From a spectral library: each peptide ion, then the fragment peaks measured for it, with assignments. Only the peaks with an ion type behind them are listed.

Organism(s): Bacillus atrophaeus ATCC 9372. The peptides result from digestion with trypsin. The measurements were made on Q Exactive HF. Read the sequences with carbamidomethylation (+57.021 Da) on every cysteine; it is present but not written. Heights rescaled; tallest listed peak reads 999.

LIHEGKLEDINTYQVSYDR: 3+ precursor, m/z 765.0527
175.119[412] y1
199.180[340] a2
228.134[66] IN internal
237.122[55] TY-CO internal
265.117[48] TY internal
267.108[174] HE internal
290.147[60] y2
292.128[87] YQ internal
299.207[57] GKL internal
346.221[77] b3-H2O
364.234[289] b3
375.178[86] y6-H2O²⁺
453.208[118] y3
460.765[54] b8²⁺
493.277[74] b4
509.272[81] b9-H2O²⁺
518.273[174] b9²⁺
540.240[745] y4
574.816[94] b10²⁺
639.308[827] y5
673.352[79] b12-H2O²⁺
673.854[223] b12-NH3²⁺
682.359[83] b12²⁺
749.359[106] y6-H2O
750.345[218] y6-NH3
759.041[85] precursor-H2O³⁺
767.366[999] y6
930.431[700] y7
956.444[65] y16-H2O²⁺
1031.479[457] y8
1033.987[230] y17²⁺
1035.532[297] b9
1128.491[117] y9-NH3
1145.520[512] y9
1148.630[128] b10
1258.596[74] y10
1259.589[99] y10 M+1
1262.662[93] b11
1373.629[74] y11
Assignment confidence: 99%

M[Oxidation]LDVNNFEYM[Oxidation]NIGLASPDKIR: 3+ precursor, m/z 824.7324
175.119[100] y1
197.128[93] b2-CH4SO
233.131[611] a2
261.125[263] b2
312.153[142] b3-CH4SO
376.153[300] b3
416.293[164] y3
475.222[99] b4
628.373[195] y5
703.318[99] b6
715.402[262] y6
786.436[343] y7
899.520[151] y8
956.548[999] y9
999.480[218] y17²⁺
1106.534[131] y19²⁺
Assignment confidence: 99%

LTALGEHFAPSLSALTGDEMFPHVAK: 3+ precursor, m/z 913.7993
197.128[161] b2-H2O
215.139[159] b2
218.149[217] y2
235.118[177] PH internal
268.165[131] b3-H2O
286.175[101] b3
317.218[140] y3
334.186[75] PHV internal
454.275[118] y4
551.328[927] y5
553.781[111] b11-H2O²⁺
562.786[65] b11²⁺
610.317[83] b12-H2O²⁺
616.285[112] y11²⁺
653.840[338] b13-H2O²⁺
662.843[85] b13²⁺
663.347[86] b13²⁺ M+1
663.835[54] y12-H2O²⁺
689.360[149] b14-H2O²⁺
698.396[327] y6
722.372[107] b7
805.425[81] b16²⁺
829.438[250] y7
869.450[212] b8
922.461[59] b9-H2O
940.484[978] b9
958.482[175] y8
1009.491[75] y19²⁺
1012.493[75] b20-H2O²⁺
1073.506[250] y9
1106.568[166] b11-H2O
1112.507[64] y10-H2O
1124.585[165] b11
1130.527[824] y10
1213.563[88] y11-H2O
1231.574[999] y11
1237.635[146] b12
1306.670[132] b13-H2O
1324.672[116] b13
1326.664[63] y12-H2O
1344.656[250] y12
1377.706[182] b14-H2O
1395.725[315] b14
1484.711[54] y14-H2O
1502.711[89] y14
1508.805[144] b15
Assignment confidence: 99%

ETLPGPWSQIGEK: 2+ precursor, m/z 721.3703
102.056[12] a1
127.086[29] PG-CO internal
129.102[52] y1-H2O
130.086[28] y1-NH3
147.112[77] y1
155.081[113] PG internal
183.150[17] LP-CO internal
203.103[53] a2
211.143[13] LP internal
213.086[463] b2-H2O
231.097[195] b2
252.136[12] PGP internal
256.143[23] PW-CO internal
268.165[12] LPG internal
276.154[11] y2
284.137[29] PW internal
326.169[179] b3-H2O
333.176[111] y3
344.183[16] b3
438.213[40] PGPW internal
446.259[53] y4
463.737[22] y8-H2O²⁺
472.744[386] y8²⁺
480.241[14] b5-H2O
501.256[73] y9²⁺
540.778[15] y10-H2O²⁺
541.272[14] y10-NH3²⁺
549.781[999] y10²⁺
557.288[15] y5-NH3
574.317[37] y5
606.322[143] y11²⁺
612.317[13] PWSQI internal
653.305[51] PGPWSQ internal
661.348[183] y6
669.333[12] PWSQIG internal
847.425[87] y7
927.454[13] y8-NH3
944.483[227] y8
1001.503[287] y9
1080.535[28] y10-H2O
1098.556[722] y10
1211.641[13] y11
Assignment confidence: 99%

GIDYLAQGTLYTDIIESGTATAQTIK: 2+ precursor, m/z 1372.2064
277.154[94] YL internal
279.096[140] DY internal
286.138[402] b3
361.243[146] y3
392.180[240] IDY internal
421.207[272] a4
449.201[512] b4
463.217[103] DYLA internal
489.297[153] y4
534.290[256] a5
560.342[267] y5
562.283[287] b5
605.325[86] a6
615.309[87] b6-H2O
633.325[360] b6
661.386[336] y6
732.431[260] y7
761.375[174] b7
818.397[114] b8
833.461[163] y8
890.487[393] y9
901.437[211] b9-H2O
919.443[173] b9
977.523[819] y10
1014.518[318] b10-H2O
1032.534[132] b10
1088.542[129] y11-H2O
1106.566[868] y11
1177.589[95] b11-H2O
1219.648[703] y12
1332.729[365] y13
1394.637[79] b13-NH3
1447.770[466] y14
1548.806[903] y15
1693.840[141] y16-H2O
1711.872[999] y16
1824.973[403] y17
1926.000[216] y18
1966.006[139] y19-NH3
1983.011[756] y19
2094.061[234] y20-NH3
2182.148[306] y21
Assignment confidence: 99%